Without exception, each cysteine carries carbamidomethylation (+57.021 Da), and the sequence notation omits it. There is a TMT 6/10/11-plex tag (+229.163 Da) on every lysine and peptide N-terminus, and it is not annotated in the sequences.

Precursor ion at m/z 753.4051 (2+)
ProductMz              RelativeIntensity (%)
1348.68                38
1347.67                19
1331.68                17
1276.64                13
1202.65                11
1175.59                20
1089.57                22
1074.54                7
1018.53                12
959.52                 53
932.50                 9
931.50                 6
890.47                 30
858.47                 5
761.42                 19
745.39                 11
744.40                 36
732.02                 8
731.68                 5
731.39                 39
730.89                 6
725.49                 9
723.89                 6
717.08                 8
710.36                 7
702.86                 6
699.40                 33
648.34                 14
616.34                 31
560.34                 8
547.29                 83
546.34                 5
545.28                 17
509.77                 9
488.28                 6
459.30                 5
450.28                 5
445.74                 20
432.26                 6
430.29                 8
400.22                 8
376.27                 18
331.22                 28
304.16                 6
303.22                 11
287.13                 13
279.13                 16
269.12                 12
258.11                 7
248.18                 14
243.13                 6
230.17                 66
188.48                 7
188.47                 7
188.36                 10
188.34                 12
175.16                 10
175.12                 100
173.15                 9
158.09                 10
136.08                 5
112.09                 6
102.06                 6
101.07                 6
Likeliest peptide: TTDTLEQAIER (99%)
Mods: only the fixed ones
Matched intensity: 62%
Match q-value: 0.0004
Protein match: 6,7-dimethyl-8-ribityllumazine synthase (ribH, A0ABX6NGA3)
Residues: 120-130
Organism: Oceanidesulfovibrio marinus
Specificity: one end was not made by the enzyme
Residues the ladder does not order: none
Ions assigned: y1 = 175.12; y2 = 304.16; y4 = 488.28; y5 = 616.34; y6 = 745.39; y7 = 858.47; y8 = 959.52; y9 = 1074.54; y10 = 1175.59; b1 = 331.22; b2 = 432.26; b3 = 547.29; b4 = 648.34; b5 = 761.42; b6 = 890.47; b7 = 1018.53; b8 = 1089.57; b9 = 1202.65; b10 = 1331.68; y1-NH3 = 158.09; y2-NH3 = 287.13; y3-NH3 = 400.22; a1 = 303.22; precursor-H2O++ = 744.40; int. LE = 243.13; int. EQ = 258.11; Q immonium = 101.07; E immonium = 102.06; R-NH3 immonium = 112.09; tag ion = 230.17

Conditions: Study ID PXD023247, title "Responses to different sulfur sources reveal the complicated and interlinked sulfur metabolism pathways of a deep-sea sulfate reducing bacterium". Taxon: Oceanidesulfovibrio marinus. The sample: run type: fraction series; strain: CS1; material: cells. Proteins were digested with trypsin. Mass spectrometer Q Exactive Plus, fragmentation HCD.